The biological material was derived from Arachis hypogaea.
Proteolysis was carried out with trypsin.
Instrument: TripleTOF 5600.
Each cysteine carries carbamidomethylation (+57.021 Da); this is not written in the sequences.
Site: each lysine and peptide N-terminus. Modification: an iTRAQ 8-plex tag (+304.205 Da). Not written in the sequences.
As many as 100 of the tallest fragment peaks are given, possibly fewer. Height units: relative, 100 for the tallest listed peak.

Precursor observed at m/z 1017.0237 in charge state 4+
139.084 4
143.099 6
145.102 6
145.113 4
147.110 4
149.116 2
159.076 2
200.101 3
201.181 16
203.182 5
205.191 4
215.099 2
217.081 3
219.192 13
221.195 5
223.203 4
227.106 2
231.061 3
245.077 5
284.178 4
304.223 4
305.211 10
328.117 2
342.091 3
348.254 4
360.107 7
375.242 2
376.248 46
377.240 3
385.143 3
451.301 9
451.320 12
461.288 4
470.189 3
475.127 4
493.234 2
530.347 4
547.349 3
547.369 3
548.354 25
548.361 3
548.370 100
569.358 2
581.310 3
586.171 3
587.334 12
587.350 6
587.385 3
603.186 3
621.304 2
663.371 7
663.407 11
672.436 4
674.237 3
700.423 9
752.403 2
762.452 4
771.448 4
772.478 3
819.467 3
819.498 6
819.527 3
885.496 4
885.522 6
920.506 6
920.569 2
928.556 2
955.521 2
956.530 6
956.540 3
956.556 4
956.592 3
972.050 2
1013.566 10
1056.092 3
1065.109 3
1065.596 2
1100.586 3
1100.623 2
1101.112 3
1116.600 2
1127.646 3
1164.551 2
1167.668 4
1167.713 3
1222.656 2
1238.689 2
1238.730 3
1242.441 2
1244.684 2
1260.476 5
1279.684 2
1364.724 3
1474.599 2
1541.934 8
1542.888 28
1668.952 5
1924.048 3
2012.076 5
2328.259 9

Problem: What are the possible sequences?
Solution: APNLANAGPKPESSSVAQDDEDVDETGVDPK
Confidence: confident, 99%

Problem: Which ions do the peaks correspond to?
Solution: 548.370 y2, 376.248 b1, 451.320 y1, 663.407 y3, 1013.566 b8, 2328.259 b18, 700.423 b4, 360.107 internal DDE, 885.522 b6, 819.498 y5, 587.350 b3, 2012.076 b15-H2O, 245.077 internal DE, 762.452 y4, 672.436 a4, 348.254 a1, 956.540 b7, 1065.109 b16++, 231.061 internal DD, 581.310 internal PNLANA, 1056.092 b16-H2O++, 217.081 internal ES, 587.385 internal GPK, 159.076 internal TG, 928.556 a7, 1100.623 b17++, 972.050 b14++, 1279.684 b20++

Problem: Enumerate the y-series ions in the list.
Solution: y1, y2, y3, y4 and y5.